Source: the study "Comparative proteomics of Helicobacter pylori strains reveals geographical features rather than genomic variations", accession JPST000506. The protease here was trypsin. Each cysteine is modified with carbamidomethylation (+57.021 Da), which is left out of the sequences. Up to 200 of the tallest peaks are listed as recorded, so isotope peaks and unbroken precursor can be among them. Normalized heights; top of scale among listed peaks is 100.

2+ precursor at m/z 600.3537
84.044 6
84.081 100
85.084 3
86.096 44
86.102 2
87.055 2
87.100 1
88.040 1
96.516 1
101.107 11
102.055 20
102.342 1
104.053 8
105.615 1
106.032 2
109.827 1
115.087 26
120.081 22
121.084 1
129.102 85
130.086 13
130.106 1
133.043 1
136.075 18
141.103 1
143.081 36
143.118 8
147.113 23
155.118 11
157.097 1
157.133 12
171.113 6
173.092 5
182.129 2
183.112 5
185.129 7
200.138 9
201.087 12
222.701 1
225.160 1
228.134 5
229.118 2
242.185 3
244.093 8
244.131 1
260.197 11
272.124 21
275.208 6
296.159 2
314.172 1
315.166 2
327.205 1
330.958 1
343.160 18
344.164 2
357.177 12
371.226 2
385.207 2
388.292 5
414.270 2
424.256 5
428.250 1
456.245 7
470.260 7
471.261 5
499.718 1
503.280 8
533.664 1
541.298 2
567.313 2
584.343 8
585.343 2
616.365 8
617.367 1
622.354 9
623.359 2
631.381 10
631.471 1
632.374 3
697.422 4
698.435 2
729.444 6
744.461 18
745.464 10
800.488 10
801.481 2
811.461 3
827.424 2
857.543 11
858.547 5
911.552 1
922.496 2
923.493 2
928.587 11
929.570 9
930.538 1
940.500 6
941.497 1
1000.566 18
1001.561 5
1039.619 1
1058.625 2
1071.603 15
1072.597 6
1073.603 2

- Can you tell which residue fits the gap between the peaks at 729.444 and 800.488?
  The match is alanine (A): gap 71.044, residue mass 71.037.

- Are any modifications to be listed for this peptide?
  Modifications to report: none.

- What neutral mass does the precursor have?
  Evaluating 2 × (m/z − 1.00728) gives 1198.693 Da.

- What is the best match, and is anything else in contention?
  KAAEAIINELK, 98%

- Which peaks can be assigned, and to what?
  84.081: imm(K-NH3), 129.102: y1-H2O, 86.096: imm(L/I), 147.113: y1, 272.124: int(AAE), 102.055: imm(E), 343.160: int(AAEA), 1000.566: y9, 1071.603: y10, 130.086: y1-NH3, 357.177: int(INE), 260.197: y2, 101.107: a1, 800.488: y7, 200.138: b2, 503.280: y4, 584.343: b6, 616.365: y5, 470.260: int(IINE), 1072.597: y10 13C, 940.500: b9, 84.044: imm(E-H2O), 729.444: y6, 1001.561: y9 13C, 183.112: b2-NH3, 697.422: b7, 85.084: imm(K-NH3) 13C, 811.461: b8, 242.185: y2-H2O, 344.164: int(AAEA) 13C, 385.207: int(AEAI), 801.481: y7 13C, 698.435: b7 13C, 1073.603: y10 13C2, 87.055: imm(N), 922.496: b9-H2O, 585.343: b6 13C, 182.129: b2-H2O, 296.159: int(EAI-H2O), 923.493: b9-H2O 13C, 371.226: y3-H2O, 567.313: b6-NH3, 941.497: b9 13C, 617.367: y5 13C, 130.106: y1-H2O 13C, 87.100: imm(L/I) 13C, 314.172: int(EAI)

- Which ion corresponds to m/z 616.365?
  The peak at m/z 616.365 is y5: the last 5 residues (INELK), charge 1+.

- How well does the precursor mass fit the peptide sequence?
  The mass error is +0.6 ppm, as the calculated m/z is 600.3533.

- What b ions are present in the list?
  b2, b6, b7, b8 and b9.